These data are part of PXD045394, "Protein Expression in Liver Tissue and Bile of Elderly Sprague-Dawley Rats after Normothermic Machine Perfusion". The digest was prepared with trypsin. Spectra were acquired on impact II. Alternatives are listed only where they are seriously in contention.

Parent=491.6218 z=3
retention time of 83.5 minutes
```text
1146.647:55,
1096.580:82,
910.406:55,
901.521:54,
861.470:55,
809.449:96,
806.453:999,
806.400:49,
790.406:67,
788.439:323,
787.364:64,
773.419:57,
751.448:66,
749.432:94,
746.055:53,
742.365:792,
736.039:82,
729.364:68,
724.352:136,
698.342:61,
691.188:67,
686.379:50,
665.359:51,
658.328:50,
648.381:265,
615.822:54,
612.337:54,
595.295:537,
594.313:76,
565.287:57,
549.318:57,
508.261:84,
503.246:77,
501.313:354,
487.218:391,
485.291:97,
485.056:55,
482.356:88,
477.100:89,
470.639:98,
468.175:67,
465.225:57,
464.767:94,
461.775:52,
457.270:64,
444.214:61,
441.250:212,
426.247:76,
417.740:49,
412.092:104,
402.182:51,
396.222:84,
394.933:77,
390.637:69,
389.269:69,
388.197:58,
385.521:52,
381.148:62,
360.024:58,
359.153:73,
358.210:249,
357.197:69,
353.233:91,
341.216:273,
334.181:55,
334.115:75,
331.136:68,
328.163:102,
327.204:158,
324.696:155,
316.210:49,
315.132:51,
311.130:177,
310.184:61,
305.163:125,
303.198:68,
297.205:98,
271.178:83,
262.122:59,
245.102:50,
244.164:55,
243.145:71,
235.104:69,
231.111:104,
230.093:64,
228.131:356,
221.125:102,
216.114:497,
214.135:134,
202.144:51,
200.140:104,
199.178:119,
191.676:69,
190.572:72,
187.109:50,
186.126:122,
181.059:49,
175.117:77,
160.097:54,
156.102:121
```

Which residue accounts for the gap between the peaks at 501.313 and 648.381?
Peak-to-peak difference 147.068; matches phenylalanine (F), residue mass 147.068.

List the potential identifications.
INVNLIGTFNVIR, very high

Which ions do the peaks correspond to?
806.453 (y7) | 228.131 (b2) | 501.313 (y4) | 788.439 (y7-H2O) | 341.216 (int NLI) | 648.381 (y5) | 441.250 (b4) | 327.204 (b3) | 324.696 (y5++) | 200.140 (a2) | 328.163 (int NVN) | 749.432 (y6) | 271.178 (y2-NH3) | 175.117 (y1) | 1146.647 (y10) | 901.521 (y8-H2O)

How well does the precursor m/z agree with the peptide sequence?
The expected m/z is 491.6243, making the error -5.1 ppm.

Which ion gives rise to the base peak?
That's y7 at m/z 806.453, in other words the last 7 residues (GTFNVIR), charge 1+.

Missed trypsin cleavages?
The peptide contains none.